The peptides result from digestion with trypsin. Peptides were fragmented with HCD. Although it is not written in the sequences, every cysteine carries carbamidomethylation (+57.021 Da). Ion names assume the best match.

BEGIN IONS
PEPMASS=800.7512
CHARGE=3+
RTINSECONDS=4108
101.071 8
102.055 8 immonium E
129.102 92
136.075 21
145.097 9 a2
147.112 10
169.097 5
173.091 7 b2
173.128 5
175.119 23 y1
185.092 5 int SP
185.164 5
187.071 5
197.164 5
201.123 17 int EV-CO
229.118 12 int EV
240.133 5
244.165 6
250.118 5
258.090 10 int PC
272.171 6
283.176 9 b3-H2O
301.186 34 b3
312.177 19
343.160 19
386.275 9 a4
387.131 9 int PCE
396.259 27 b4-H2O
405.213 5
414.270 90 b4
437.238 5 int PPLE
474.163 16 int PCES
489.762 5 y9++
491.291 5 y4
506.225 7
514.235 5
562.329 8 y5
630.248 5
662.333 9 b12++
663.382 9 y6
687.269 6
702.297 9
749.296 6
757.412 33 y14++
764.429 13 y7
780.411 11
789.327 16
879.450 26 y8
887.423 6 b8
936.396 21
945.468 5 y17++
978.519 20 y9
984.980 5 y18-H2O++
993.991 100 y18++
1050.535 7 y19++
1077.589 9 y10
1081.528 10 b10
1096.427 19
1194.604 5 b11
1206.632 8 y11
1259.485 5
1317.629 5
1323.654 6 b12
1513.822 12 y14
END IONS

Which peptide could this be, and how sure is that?
  ATKIPCESPPLEVVDTTASTKR, 0.99

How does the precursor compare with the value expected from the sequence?
The calculated m/z comes out at 800.7528, for an error of -2.0 ppm.